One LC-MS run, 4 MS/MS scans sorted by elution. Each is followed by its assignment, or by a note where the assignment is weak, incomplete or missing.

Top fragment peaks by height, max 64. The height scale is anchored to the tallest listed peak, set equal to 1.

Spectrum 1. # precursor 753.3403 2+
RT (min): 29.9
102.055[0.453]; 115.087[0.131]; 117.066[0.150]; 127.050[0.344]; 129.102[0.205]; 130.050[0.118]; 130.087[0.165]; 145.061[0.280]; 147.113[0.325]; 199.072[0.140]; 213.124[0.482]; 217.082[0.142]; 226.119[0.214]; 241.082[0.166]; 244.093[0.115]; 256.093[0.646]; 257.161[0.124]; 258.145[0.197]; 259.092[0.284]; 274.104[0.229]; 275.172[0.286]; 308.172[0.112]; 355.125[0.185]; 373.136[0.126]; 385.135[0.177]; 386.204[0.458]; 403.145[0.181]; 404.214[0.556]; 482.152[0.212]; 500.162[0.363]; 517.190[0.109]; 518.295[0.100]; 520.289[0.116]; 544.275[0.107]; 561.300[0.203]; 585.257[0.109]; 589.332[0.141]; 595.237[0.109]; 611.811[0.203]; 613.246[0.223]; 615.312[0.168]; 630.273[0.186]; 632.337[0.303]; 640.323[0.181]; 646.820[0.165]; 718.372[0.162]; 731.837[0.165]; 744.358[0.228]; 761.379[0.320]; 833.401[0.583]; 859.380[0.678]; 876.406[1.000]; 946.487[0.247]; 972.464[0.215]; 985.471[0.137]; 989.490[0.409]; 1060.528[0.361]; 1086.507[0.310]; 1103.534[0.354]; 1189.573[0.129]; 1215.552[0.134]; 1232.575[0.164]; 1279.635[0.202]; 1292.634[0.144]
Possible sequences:
1. GSEENLDEAR(+0.98)EQK (0.95)
Calculated mass: 1504.6641 Da | Protein match: Alpha-adducin (ADD1, P35611)
Peak identities:
102.055[0.453] Imm-E; 115.087[0.131] none; 117.066[0.150] a_2+; 127.050[0.344] b_2-H2O+; 129.102[0.205] y_1-H2O+; 130.050[0.118] none; 130.087[0.165] y_1-NH3+; 145.061[0.280] b_2+; 147.113[0.325] y_1+; 199.072[0.140] int. SE-H2O; 213.124[0.482] none; 217.082[0.142] int. SE; 226.119[0.214] none; 241.082[0.166] int. EE-H2O; 244.093[0.115] int. EN; 256.093[0.646] b_3-H2O+; 257.161[0.124] y_2-H2O+; 258.145[0.197] y_2-NH3+; 259.092[0.284] int. EE; 274.104[0.229] b_3+; 275.172[0.286] y_2+; 308.172[0.112] none; 355.125[0.185] int. EEN-H2O; 373.136[0.126] int. EEN; 385.135[0.177] b_4-H2O+; 386.204[0.458] y_3-H2O+; 403.145[0.181] b_4+; 404.214[0.556] y_3+; 482.152[0.212] none; 500.162[0.363] b_5-NH3+; 517.190[0.109] b_5+; 518.295[0.100] none; 520.289[0.116] none; 544.275[0.107] y_4-NH3+; 561.300[0.203] y_4+; 585.257[0.109] none; 589.332[0.141] none; 595.237[0.109] none; 611.811[0.203] none; 613.246[0.223] b_6-NH3+; 615.312[0.168] y_5-NH3+; 630.273[0.186] b_6+; 632.337[0.303] y_5+; 640.323[0.181] none; 646.820[0.165] none; 718.372[0.162] none; 731.837[0.165] none; 744.358[0.228] y_6-NH3+; 761.379[0.320] y_6+; 833.401[0.583] none; 859.380[0.678] y_7-NH3+; 876.406[1.000] y_7+; 946.487[0.247] none; 972.464[0.215] y_8-NH3+; 985.471[0.137] none; 989.490[0.409] y_8+; 1060.528[0.361] none; 1086.507[0.310] y_9-NH3+; 1103.534[0.354] y_9+; 1189.573[0.129] none; 1215.552[0.134] y_10-NH3+; 1232.575[0.164] y_10+; 1279.635[0.202] none; 1292.634[0.144] none

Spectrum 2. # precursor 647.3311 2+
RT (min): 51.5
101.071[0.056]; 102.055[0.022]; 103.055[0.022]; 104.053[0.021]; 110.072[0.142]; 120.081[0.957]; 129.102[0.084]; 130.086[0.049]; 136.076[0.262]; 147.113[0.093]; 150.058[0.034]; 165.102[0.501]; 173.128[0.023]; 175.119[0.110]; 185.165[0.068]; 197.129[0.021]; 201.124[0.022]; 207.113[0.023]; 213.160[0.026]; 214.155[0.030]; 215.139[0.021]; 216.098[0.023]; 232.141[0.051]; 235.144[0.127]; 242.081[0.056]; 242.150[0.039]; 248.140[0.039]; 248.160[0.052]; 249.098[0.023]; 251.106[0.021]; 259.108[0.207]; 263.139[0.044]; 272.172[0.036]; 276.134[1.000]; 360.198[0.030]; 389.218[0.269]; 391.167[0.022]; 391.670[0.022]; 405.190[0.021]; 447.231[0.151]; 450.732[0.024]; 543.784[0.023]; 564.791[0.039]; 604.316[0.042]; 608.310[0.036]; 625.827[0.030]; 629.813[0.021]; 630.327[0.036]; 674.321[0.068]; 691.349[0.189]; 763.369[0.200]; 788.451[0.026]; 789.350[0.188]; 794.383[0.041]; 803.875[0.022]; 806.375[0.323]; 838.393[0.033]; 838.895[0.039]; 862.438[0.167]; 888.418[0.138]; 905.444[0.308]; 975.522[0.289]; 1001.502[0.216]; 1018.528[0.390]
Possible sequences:
1. FQLVDSRSQ(+0.98)GR (0.80)
2. FQLVDSR(+0.98)SQGR (0.15)
Too few site-determining ions to place the modification firmly.
Protein match: Thiosulfate sulfurtransferase (TST, Q16762)
Peak identities (best match):
101.071[0.056] Imm-Q; 102.055[0.022] none; 103.055[0.022] none; 104.053[0.021] none; 110.072[0.142] none; 120.081[0.957] Imm-F; 129.102[0.084] none; 130.086[0.049] none; 136.076[0.262] none; 147.113[0.093] none; 150.058[0.034] none; 165.102[0.501] none; 173.128[0.023] none; 175.119[0.110] y_1+; 185.165[0.068] int. LV-CO; 197.129[0.021] none; 201.124[0.022] none; 207.113[0.023] none; 213.160[0.026] int. LV; 214.155[0.030] int. QL-CO; 215.139[0.021] none; 216.098[0.023] none; 232.141[0.051] y_2+; 235.144[0.127] none; 242.081[0.056] none; 242.150[0.039] int. QL; 248.140[0.039] a_2+; 248.160[0.052] none; 249.098[0.023] none; 251.106[0.021] none; 259.108[0.207] b_2-NH3+; 263.139[0.044] none; 272.172[0.036] none; 276.134[1.000] b_2+; 360.198[0.030] none; 389.218[0.269] b_3+; 391.167[0.022] none; 391.670[0.022] none; 405.190[0.021] none; 447.231[0.151] none; 450.732[0.024] none; 543.784[0.023] none; 564.791[0.039] y_10-H2O++; 604.316[0.042] y_5+; 608.310[0.036] none; 625.827[0.030] none; 629.813[0.021] none; 630.327[0.036] none; 674.321[0.068] y_6-NH3+; 691.349[0.189] y_6+; 763.369[0.200] none; 788.451[0.026] none; 789.350[0.188] y_7-NH3+; 794.383[0.041] none; 803.875[0.022] none; 806.375[0.323] y_7+; 838.393[0.033] none; 838.895[0.039] none; 862.438[0.167] none; 888.418[0.138] y_8-NH3+; 905.444[0.308] y_8+; 975.522[0.289] none; 1001.502[0.216] y_9-NH3+; 1018.528[0.390] y_9+

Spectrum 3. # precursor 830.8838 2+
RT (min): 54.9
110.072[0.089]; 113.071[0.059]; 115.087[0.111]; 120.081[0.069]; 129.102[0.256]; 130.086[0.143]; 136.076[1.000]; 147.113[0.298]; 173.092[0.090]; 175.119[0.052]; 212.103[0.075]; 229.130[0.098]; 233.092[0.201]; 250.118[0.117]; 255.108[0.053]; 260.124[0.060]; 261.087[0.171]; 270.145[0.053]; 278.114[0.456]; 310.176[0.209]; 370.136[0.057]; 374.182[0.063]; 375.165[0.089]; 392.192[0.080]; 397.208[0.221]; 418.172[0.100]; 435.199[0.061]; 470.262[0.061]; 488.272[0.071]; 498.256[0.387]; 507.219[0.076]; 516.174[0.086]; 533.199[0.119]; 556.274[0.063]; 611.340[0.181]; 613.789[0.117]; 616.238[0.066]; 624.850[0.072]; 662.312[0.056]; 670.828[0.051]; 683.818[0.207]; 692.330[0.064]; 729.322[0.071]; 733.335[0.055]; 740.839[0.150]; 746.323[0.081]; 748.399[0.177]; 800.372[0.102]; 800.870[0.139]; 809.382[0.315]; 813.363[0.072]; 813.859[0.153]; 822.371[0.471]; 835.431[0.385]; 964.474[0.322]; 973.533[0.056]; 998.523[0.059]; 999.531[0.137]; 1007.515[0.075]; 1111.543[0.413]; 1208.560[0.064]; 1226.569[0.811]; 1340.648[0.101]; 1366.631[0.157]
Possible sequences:
1. YNR(+0.98)DFESHITSYK (0.99)
Calculated mass: 1659.7529 Da
Peak identities:
110.072[0.089] Imm-H; 113.071[0.059] none; 115.087[0.111] none; 120.081[0.069] Imm-F; 129.102[0.256] y_1-H2O+; 130.086[0.143] y_1-NH3+; 136.076[1.000] Imm-Y; 147.113[0.298] y_1+; 173.092[0.090] none; 175.119[0.052] none; 212.103[0.075] none; 229.130[0.098] none; 233.092[0.201] none; 250.118[0.117] a_2+; 255.108[0.053] none; 260.124[0.060] none; 261.087[0.171] b_2-NH3+; 270.145[0.053] none; 278.114[0.456] b_2+; 310.176[0.209] y_2+; 370.136[0.057] none; 374.182[0.063] none; 375.165[0.089] none; 392.192[0.080] none; 397.208[0.221] y_3+; 418.172[0.100] b_3-NH3+; 435.199[0.061] b_3+; 470.262[0.061] none; 488.272[0.071] none; 498.256[0.387] y_4+; 507.219[0.076] none; 516.174[0.086] none; 533.199[0.119] b_4-NH3+; 556.274[0.063] y_9++; 611.340[0.181] y_5+; 613.789[0.117] y_10++; 616.238[0.066] none; 624.850[0.072] none; 662.312[0.056] none; 670.828[0.051] none; 683.818[0.207] y_11-NH3++; 692.330[0.064] y_11++; 729.322[0.071] none; 733.335[0.055] none; 740.839[0.150] y_12-NH3++; 746.323[0.081] none; 748.399[0.177] y_6+; 800.372[0.102] none; 800.870[0.139] none; 809.382[0.315] none; 813.363[0.072] none; 813.859[0.153] none; 822.371[0.471] precursor-NH3++; 835.431[0.385] y_7+; 964.474[0.322] y_8+; 973.533[0.056] none; 998.523[0.059] none; 999.531[0.137] none; 1007.515[0.075] none; 1111.543[0.413] y_9+; 1208.560[0.064] y_10-H2O+; 1226.569[0.811] y_10+; 1340.648[0.101] none; 1366.631[0.157] y_11-NH3+

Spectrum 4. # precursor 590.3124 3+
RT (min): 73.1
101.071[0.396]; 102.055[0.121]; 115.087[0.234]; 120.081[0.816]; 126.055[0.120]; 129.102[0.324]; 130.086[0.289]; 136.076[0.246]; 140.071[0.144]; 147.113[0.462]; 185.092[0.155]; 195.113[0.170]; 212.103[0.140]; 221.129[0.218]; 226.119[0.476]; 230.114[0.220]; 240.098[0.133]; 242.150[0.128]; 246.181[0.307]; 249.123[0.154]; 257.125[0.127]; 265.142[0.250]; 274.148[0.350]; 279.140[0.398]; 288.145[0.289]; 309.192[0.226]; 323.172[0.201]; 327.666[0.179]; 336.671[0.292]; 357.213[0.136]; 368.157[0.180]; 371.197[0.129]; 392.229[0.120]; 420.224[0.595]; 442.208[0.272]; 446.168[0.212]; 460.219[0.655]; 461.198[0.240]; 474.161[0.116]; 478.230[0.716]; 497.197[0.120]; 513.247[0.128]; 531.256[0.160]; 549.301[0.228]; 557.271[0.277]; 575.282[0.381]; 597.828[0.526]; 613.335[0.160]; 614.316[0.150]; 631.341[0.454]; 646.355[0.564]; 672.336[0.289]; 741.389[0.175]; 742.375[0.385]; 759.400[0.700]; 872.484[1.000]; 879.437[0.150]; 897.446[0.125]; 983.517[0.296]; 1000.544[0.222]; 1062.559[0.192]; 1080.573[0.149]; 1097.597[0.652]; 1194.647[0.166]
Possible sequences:
1. QTFTPPPQLQQQ(+0.98)QVK (0.40)
2. QTFTPPPQLQQQQ(+0.98)VK (0.40)
3. QTFTPPPQLQQ(+0.98)QQVK (0.20)
Too few site-determining ions to place the modification firmly.
Protein match: Small proline-rich protein 3 (SPRR3, Q9UBC9)
Peak identities (best match):
101.071[0.396] a_1+; 102.055[0.121] none; 115.087[0.234] none; 120.081[0.816] Imm-F; 126.055[0.120] none; 129.102[0.324] y_1-H2O+; 130.086[0.289] y_1-NH3+; 136.076[0.246] none; 140.071[0.144] none; 147.113[0.462] y_1+; 185.092[0.155] none; 195.113[0.170] int. PP; 212.103[0.140] b_2-H2O+; 221.129[0.218] int. TF-CO; 226.119[0.476] int. PQ; 230.114[0.220] b_2+; 240.098[0.133] none; 242.150[0.128] int. QL; 246.181[0.307] y_2+; 249.123[0.154] int. TF; 257.125[0.127] int. QQ; 265.142[0.250] none; 274.148[0.350] none; 279.140[0.398] none; 288.145[0.289] none; 309.192[0.226] none; 323.172[0.201] int. PPQ; 327.666[0.179] none; 336.671[0.292] none; 357.213[0.136] y_3-NH3+; 368.157[0.180] none; 371.197[0.129] none; 392.229[0.120] none; 420.224[0.595] int. PPPQ; 442.208[0.272] none; 446.168[0.212] none; 460.219[0.655] b_4-H2O+; 461.198[0.240] b_4-NH3+; 474.161[0.116] none; 478.230[0.716] b_4+; 497.197[0.120] none; 513.247[0.128] none; 531.256[0.160] none; 549.301[0.228] y_9++; 557.271[0.277] b_5-H2O+; 575.282[0.381] b_5+; 597.828[0.526] y_10++; 613.335[0.160] none; 614.316[0.150] y_5-NH3+; 631.341[0.454] y_5+; 646.355[0.564] y_11++; 672.336[0.289] b_6+; 741.389[0.175] none; 742.375[0.385] y_6-NH3+; 759.400[0.700] y_6+; 872.484[1.000] y_7+; 879.437[0.150] b_8-H2O+; 897.446[0.125] b_8+; 983.517[0.296] y_8-NH3+; 1000.544[0.222] y_8+; 1062.559[0.192] none; 1080.573[0.149] y_9-NH3+; 1097.597[0.652] y_9+; 1194.647[0.166] y_10+

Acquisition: The sample was obtained from Homo sapiens. The sample: material: saliva; clinical group: healthy; fraction: 1. Proteolysis: trypsin. MS/MS fragmentation: HCD.